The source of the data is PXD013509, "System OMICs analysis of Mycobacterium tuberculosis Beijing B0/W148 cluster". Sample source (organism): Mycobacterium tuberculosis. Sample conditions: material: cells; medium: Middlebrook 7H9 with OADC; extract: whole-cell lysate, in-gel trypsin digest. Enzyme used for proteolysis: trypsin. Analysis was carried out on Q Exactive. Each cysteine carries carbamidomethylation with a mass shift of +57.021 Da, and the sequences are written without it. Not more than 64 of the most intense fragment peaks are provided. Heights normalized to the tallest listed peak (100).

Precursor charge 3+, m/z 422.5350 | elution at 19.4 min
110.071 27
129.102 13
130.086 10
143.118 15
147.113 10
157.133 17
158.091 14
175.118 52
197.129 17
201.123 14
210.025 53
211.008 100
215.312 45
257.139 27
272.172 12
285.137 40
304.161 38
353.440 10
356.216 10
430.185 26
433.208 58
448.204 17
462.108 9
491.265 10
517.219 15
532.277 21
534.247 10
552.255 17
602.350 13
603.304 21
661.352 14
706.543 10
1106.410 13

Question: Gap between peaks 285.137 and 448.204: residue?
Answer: The gap equals 163.067 and corresponds to tyrosine (Y), which has a residue mass of 163.063.

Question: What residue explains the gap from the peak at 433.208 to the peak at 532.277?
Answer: They sit 99.069 apart, and that matches valine (V) (residue mass 99.068).

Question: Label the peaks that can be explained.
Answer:
y_1 +R 175.12
y_2 +E 304.16
y_3 +E 433.21
y_4 +V 532.28
y_5 +A 603.30
b_2 +HF 285.14
b_3 +Y 448.20
y_1-17 158.09
b_3-18 430.19
b_4-18 517.22
a_2 257.14
imm(H) 110.07

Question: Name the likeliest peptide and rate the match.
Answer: HFYSQAVEER
P(correct): 99%

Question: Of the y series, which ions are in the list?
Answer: y1, y2, y3, y4 and y5.

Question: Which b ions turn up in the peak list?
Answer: b2 and b3.

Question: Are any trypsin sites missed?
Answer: The peptide contains none.